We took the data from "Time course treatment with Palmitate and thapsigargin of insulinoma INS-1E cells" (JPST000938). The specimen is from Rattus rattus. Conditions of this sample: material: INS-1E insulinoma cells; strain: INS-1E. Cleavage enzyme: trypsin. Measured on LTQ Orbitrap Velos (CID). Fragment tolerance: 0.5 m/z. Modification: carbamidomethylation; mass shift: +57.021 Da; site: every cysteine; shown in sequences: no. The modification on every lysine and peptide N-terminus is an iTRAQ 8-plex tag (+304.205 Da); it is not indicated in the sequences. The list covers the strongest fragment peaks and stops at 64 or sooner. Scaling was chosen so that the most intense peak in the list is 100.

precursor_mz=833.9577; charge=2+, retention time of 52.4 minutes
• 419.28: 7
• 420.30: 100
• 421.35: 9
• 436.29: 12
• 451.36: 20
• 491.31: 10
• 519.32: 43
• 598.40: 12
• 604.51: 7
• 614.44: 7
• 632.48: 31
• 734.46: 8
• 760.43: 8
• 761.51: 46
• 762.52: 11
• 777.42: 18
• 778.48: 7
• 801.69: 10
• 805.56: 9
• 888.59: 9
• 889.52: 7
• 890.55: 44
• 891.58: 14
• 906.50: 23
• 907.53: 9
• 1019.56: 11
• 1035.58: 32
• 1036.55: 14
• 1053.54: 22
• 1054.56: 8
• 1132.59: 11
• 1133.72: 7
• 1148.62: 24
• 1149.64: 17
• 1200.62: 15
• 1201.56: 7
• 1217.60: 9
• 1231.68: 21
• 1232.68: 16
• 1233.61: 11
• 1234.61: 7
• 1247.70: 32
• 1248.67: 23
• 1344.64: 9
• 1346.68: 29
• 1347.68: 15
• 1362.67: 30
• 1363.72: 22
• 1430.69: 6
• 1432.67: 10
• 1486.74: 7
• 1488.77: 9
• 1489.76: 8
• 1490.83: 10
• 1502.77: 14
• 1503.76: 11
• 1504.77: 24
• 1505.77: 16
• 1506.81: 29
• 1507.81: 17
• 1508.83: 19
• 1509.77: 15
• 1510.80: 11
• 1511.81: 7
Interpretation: DDLELYYK
Confidence: almost certain
Modifications: only the fixed ones; Molecular formula: C63[13C]14H119N15[15N]2O23; Precursor mass error: -4.0 ppm; Explained intensity: 34%; Bond coverage: 6 of 7; Precursor neutral mass: 1665.901 Da; Order taken from the database: L5-Y6
Fragment assignments: b1 (420.30), b1 isotope (421.35), y1 (451.36), y2 (614.44), y3 or b4 (777.42), y4 (890.55), y4 isotope (891.58), y5 (1019.56), b6-H2O (1035.58), b6-H2O isotope (1036.55), b6 (1053.54), b6 isotope (1054.56), y6 (1132.59), y6 isotope (1133.72), y7 (1247.70), y7 isotope (1248.67)